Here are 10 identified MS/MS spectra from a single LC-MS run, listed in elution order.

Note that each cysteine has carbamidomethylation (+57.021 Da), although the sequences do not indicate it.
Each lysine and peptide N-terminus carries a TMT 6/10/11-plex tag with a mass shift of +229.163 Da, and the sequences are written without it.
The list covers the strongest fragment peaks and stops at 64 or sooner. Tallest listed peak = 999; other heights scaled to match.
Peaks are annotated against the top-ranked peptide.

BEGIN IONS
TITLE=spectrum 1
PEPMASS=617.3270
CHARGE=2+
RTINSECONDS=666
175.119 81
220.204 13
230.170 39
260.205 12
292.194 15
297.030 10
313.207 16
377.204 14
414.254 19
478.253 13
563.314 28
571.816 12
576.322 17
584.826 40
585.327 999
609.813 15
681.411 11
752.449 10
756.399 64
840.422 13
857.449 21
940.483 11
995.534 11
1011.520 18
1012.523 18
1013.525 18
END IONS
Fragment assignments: 585.327: p-CH4SO++, 175.119: y(1), 756.399: y(7), 230.170: whole tag, 857.449: y(8), 414.254: b(2)-CH4SO, 377.204: b(1), 840.422: y(8)-NH3, 478.253: b(2), 995.534: b(8)-CH4SO, 681.411: b(5)-CH4SO, 752.449: b(6)-CH4SO
Peptide: M[Oxidation]TPVAANER
Confidence: 90%
Calculated monoisotopic mass: 1232.6386 Da; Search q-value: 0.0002; Stretches of unproven order: P3-E8

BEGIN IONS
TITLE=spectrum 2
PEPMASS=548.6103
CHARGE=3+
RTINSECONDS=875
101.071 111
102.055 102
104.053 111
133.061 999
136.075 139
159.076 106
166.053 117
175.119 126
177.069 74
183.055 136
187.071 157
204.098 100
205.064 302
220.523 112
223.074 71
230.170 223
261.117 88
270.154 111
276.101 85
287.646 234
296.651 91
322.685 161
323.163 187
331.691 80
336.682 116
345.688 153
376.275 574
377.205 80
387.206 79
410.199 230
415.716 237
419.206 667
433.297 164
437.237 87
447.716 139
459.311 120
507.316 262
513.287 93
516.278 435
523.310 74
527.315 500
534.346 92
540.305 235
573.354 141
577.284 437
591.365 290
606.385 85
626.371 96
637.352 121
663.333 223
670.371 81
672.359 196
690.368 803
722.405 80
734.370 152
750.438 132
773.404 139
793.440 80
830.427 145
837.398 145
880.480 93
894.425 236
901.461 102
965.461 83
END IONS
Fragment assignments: 376.275: y(1), 663.333: b(4), 230.170: whole tag, 734.370: b(5), 573.354: y(3)-CH4SO, 637.352: y(3), 459.311: y(2)-CH4SO, 104.053: M immonium, 101.071: Q immonium, 102.055: E immonium, 670.371: b(5)-CH4SO, 377.205: b(1), 523.310: y(2)
Peptide: M[Oxidation]QSAASGENM[Oxidation]K
Confidence: 90%
Calculated monoisotopic mass: 1642.8060 Da; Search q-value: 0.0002; Stretches of unproven order: Q2-A4, S6-E8

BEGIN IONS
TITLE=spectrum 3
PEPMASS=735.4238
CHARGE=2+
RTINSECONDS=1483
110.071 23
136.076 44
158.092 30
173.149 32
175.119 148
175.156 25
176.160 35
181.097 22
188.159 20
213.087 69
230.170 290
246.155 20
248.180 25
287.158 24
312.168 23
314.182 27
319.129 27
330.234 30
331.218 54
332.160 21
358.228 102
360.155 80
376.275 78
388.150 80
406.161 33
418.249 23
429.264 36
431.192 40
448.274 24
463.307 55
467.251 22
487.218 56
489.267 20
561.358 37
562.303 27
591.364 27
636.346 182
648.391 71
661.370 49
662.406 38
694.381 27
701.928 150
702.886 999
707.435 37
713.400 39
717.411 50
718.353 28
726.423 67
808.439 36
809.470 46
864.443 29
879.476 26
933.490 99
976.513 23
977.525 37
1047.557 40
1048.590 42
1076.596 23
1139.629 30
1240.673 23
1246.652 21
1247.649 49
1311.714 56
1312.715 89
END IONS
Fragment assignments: 230.170: whole tag, 376.275: y(1), 463.307: y(2), 331.218: b(1), 661.370: b(5), 809.470: y(5), 662.406: y(4), 808.439: b(6), 1139.629: y(9), 562.303: b(4), 591.364: y(3), 879.476: b(7), 418.249: b(2)
Peptide: TSGSVFAQSK
Confidence: 90%
Calculated monoisotopic mass: 1468.8291 Da; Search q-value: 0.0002; Stretches of unproven order: G3-S4

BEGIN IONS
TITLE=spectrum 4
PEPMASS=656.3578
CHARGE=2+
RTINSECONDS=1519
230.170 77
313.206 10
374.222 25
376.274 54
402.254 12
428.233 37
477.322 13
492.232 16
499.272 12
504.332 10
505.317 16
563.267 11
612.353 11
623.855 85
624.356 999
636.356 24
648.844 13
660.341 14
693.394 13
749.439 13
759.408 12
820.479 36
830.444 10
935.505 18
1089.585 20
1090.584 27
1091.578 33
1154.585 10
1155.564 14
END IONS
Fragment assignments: 624.356: p-CH4SO++, 230.170: whole tag, 376.274: y(1), 428.233: b(2)-CH4SO, 820.479: y(5), 636.356: y(3), 935.505: y(6), 492.232: b(2), 505.317: y(2), 749.439: y(4), 499.272: b(3)-CH4SO, 612.353: b(4)-CH4SO, 563.267: b(3)
Peptide: M[Oxidation]DAIMEK
Confidence: 90%
Calculated monoisotopic mass: 1310.6980 Da; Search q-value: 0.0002; Stretches of unproven order: none

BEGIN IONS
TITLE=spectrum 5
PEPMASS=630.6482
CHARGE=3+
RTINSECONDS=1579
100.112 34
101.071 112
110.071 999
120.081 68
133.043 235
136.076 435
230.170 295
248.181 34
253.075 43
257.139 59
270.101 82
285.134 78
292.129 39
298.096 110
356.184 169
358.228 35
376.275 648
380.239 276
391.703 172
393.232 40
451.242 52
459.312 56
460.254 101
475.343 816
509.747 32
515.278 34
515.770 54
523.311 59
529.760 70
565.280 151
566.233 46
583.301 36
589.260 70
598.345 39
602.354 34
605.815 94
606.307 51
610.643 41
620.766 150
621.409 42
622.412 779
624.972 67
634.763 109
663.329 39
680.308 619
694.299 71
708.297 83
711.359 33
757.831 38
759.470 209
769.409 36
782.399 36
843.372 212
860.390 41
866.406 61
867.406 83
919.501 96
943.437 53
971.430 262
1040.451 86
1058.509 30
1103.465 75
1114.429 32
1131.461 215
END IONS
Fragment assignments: 110.071: H immonium, 475.343: y(2), 622.412: y(3), 376.275: y(1), 680.308: b(4), 136.076: Y immonium, 230.170: whole tag, 380.239: y(4)++, 971.430: b(6), 133.043: C(cam) immonium, 1131.461: b(7), 843.372: b(5), 759.470: y(4), 565.280: b(3), 101.071: Q immonium, 298.096: CH internal, 634.763: b(8)++, 460.254: y(5)++, 919.501: y(5), 605.815: y(7)++, 708.297: b(9)++, 270.101: CH-CO internal, 285.134: HF internal, 1103.465: a(7), 120.081: F immonium, 624.972: p-NH3+++, 257.139: HF-CO internal, 515.770: y(6)-NH3++, 943.437: a(6), 393.232: b(1), 292.129: YQ internal, 663.329: y(8)++, 757.831: b(10)++, 1114.429: b(7)-NH3
Peptide: YGDDYQCHFVK
Confidence: 99%
Calculated monoisotopic mass: 1888.9184 Da; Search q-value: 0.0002; Stretches of unproven order: G2-D3

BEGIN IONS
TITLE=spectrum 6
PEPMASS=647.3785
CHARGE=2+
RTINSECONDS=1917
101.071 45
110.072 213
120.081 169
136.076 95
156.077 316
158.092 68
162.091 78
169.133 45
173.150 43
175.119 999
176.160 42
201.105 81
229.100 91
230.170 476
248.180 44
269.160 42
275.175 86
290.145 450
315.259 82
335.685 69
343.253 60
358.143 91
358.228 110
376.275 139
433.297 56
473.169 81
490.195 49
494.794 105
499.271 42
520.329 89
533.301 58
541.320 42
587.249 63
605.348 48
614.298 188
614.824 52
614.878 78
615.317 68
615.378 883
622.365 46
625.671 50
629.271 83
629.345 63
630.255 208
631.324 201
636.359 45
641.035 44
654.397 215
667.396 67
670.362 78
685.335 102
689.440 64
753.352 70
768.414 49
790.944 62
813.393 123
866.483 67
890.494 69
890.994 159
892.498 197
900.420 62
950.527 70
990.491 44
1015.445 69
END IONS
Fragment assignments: 615.378: p-CH4SO++, 230.170: whole tag, 376.275: y(1), 315.259: a(1), 689.440: y(4), 343.253: b(1), 541.320: b(3)-CH4SO
Peptide: IM[Oxidation]DIAEK
Confidence: 90%
Calculated monoisotopic mass: 1292.7416 Da; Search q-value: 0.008; Stretches of unproven order: M2-D3, I4-E6
Further peaks fit a co-eluting peptide: QSADKPWFSGK, 3+, precursor 646.71. Ions: 433.297: y(2), 520.329: y(3), 631.324: b(4), 667.396: y(4), 950.527: y(6)

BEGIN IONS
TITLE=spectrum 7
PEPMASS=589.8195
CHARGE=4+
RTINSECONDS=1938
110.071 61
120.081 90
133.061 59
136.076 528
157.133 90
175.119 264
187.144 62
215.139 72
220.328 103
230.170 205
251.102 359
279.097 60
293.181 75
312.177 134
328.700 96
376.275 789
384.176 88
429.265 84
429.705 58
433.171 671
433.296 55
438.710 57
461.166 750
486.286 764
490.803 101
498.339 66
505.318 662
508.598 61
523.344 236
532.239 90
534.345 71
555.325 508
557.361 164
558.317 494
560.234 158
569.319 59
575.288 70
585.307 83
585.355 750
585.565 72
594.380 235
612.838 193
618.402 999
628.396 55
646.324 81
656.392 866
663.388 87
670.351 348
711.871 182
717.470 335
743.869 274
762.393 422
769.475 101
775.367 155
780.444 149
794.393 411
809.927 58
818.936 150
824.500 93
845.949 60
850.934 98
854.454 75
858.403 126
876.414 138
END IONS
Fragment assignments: 656.392: b(6), 486.286: b(4), 585.355: b(5), 555.325: y(9)++, 762.393: y(13)-CH4SO++, 794.393: y(13)++, 670.351: y(11)++, 743.869: y(12)++, 175.119: y(1), 230.170: whole tag, 612.838: y(10)++, 711.871: y(12)-CH4SO++, 557.361: a(5), 818.936: y(14)-CH4SO++, 769.475: b(7), 490.803: y(8)++, 850.934: y(14)++, 824.500: y(7), 429.265: b(3), 585.565: p-NH3++++, 498.339: y(4), 628.396: a(6)
Peptide: GAAGVALTM[Oxidation]DDERPQTPLIR
Confidence: 99%
Calculated monoisotopic mass: 2355.2419 Da; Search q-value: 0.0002; Stretches of unproven order: G1-A3, P14-T16, P17-I19

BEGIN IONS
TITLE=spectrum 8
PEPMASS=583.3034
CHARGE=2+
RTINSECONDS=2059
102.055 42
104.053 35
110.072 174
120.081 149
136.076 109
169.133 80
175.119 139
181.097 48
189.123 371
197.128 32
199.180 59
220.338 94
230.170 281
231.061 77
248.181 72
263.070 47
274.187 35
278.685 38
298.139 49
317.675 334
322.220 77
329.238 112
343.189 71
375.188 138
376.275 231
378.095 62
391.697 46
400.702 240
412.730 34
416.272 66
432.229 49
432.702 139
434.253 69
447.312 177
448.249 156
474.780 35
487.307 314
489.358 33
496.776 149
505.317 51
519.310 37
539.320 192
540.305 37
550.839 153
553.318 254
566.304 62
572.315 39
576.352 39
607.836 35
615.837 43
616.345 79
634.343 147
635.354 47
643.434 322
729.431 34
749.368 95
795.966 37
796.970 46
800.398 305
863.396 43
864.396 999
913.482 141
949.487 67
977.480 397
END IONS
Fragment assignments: 864.396: b(6), 977.480: b(7), 189.123: y(2), 487.307: b(3), 800.398: b(6)-CH4SO, 230.170: whole tag, 634.343: b(4), 913.482: b(7)-CH4SO, 329.238: b(1), 749.368: b(5), 949.487: a(7), 416.272: b(2), 378.095: M[Oxidation]DD internal, 104.053: M immonium
Peptide: VSAM[Oxidation]DDLIG
Confidence: 99%
Calculated monoisotopic mass: 1164.5899 Da; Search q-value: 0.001; Stretches of unproven order: I8-G9

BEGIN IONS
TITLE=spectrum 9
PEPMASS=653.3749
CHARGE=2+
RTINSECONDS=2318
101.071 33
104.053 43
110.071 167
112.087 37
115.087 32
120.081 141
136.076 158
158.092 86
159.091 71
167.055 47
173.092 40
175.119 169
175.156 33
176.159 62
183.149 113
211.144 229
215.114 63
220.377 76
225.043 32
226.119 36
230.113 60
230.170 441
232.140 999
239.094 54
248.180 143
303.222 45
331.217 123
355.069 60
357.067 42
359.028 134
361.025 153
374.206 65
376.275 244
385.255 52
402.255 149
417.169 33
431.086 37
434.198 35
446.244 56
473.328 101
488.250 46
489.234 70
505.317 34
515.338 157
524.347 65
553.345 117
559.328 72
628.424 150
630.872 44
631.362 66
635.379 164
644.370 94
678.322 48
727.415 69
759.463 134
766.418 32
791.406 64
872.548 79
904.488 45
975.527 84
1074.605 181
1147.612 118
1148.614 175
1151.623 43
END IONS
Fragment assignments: 232.140: y(2), 230.170: whole tag, 1074.605: b(8), 175.119: y(1), 515.338: b(3), 628.424: b(4), 402.255: b(2), 759.463: b(5), 331.217: b(1), 644.370: p-H2O++, 158.092: y(1)-NH3, 975.527: y(9), 872.548: b(6), 791.406: y(7), 215.114: y(2)-NH3, 678.322: y(6), 904.488: y(8), 303.222: a(1), 104.053: M immonium, 112.087: R-NH3 immonium, 434.198: y(4), 417.169: y(4)-NH3
Peptide: TAIIMLSDGR
Confidence: 99%
Calculated monoisotopic mass: 1304.7325 Da; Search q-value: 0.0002; Stretches of unproven order: S7-D8

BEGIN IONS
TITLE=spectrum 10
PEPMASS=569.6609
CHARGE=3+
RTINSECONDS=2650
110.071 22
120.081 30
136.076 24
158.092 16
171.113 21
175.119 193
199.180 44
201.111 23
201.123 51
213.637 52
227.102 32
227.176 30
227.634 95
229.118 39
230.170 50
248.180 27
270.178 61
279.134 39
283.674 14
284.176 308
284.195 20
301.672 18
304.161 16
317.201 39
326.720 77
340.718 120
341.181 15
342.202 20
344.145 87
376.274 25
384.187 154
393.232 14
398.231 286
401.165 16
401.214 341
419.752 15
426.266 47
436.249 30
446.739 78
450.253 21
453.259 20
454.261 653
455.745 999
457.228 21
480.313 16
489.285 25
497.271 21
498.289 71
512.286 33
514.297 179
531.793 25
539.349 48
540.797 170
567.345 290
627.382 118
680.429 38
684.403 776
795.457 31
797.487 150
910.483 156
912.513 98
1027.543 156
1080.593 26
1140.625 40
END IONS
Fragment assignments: 455.745: b(6)++, 684.403: y(6), 454.261: b(2), 401.214: y(3), 284.176: b(3)++, 567.345: b(3), 398.231: b(5)++, 175.119: y(1), 514.297: y(4), 540.797: b(8)++, 1027.543: y(9), 910.483: b(6), 384.187: y(3)-NH3, 797.487: y(7), 340.718: b(4)++, 627.382: y(5), 912.513: y(8), 227.634: b(2)++, 344.145: LDD internal, 446.739: b(6)-H2O++, 201.123: LD-CO internal, 230.170: whole tag, 539.349: a(3), 426.266: a(2), 199.180: LL-CO internal, 1140.625: y(10), 229.118: LD internal, 317.201: b(1), 680.429: b(4), 512.286: b(7)++, 227.102: PE internal, 795.457: b(5), 227.176: LL internal, 436.249: b(2)-H2O, 1080.593: b(8), 531.793: b(8)-H2O++, 201.111: y(3)++, 110.071: H immonium, 497.271: y(4)-NH3, 457.228: LLDD internal, 171.113: IG internal, 342.202: LLD internal, 284.195: IGL internal, 304.161: y(2), 401.165: DDIG internal, 158.092: y(1)-NH3
Peptide: SHLLDDIGLLPER
Confidence: 99%
Calculated monoisotopic mass: 1705.9566 Da; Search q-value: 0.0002; Stretches of unproven order: none

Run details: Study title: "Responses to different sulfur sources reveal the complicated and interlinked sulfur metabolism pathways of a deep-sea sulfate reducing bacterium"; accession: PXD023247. Material from Oceanidesulfovibrio marinus was analysed. Conditions of this sample: run type: fraction series; strain: CS1; material: cells. Peptides were produced with trypsin as the protease. Measured on Q Exactive Plus (HCD).